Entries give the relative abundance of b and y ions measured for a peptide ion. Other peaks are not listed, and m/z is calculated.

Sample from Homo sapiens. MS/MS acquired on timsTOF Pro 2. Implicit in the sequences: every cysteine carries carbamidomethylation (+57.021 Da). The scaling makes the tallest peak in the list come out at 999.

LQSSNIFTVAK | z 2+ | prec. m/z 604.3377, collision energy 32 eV
218.150 148 y2
242.150 554 b2
317.218 309 y3
329.182 219 b3
418.266 329 y4
530.257 470 b5
565.334 760 y5
643.341 380 b6
678.419 367 y6
790.409 297 b7
792.461 135 y7
879.493 361 y8
966.525 999 y9
990.525 135 b9
1094.584 206 y10

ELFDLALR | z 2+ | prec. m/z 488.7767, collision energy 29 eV
288.203 248 y2
359.240 536 y3
472.324 685 y4
587.351 699 y5
734.420 999 y6
847.504 176 y7

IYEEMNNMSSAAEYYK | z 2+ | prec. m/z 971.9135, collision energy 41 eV
310.176 999 y2
406.197 565 b3
535.240 739 b4
602.282 434 y4
744.356 717 y6
831.388 608 y7
894.366 652 b7
918.420 847 y8
1049.461 478 y9

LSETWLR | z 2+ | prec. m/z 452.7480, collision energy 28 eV
288.203 241 y2
474.282 431 y3
575.330 316 y4
617.293 224 b5
704.373 792 y5
791.405 999 y6

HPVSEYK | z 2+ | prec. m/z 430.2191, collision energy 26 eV
310.176 290 y2
334.187 999 b3
421.219 348 b4
439.219 239 y3
526.251 77 y4
550.262 84 b5
625.319 84 y5
713.325 142 b6
722.372 329 y6

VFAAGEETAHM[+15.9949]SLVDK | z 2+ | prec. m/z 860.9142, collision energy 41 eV
318.181 151 b3
361.208 741 y3
389.218 681 b4
561.324 999 y5
708.360 469 y6
805.373 151 b8
845.419 333 y7
916.456 166 y8
1013.469 303 b10
1474.684 394 y14

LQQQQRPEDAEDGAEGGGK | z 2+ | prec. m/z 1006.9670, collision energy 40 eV
318.177 621 y4
447.220 648 y5
575.278 999 y7
690.305 297 y8
782.427 675 b6
819.348 567 y9
1008.522 378 b8
1123.549 297 b9

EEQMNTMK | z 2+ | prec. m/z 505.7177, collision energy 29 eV
278.153 537 y2
379.201 569 y3
387.151 269 b3
493.244 999 y4
624.284 494 y5
632.234 462 b5
752.343 741 y6
881.386 129 y7

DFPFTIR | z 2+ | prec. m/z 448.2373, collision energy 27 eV
263.103 263 b2
288.203 148 y2
389.251 439 y3
536.319 796 y4
633.372 999 y5
780.440 340 y6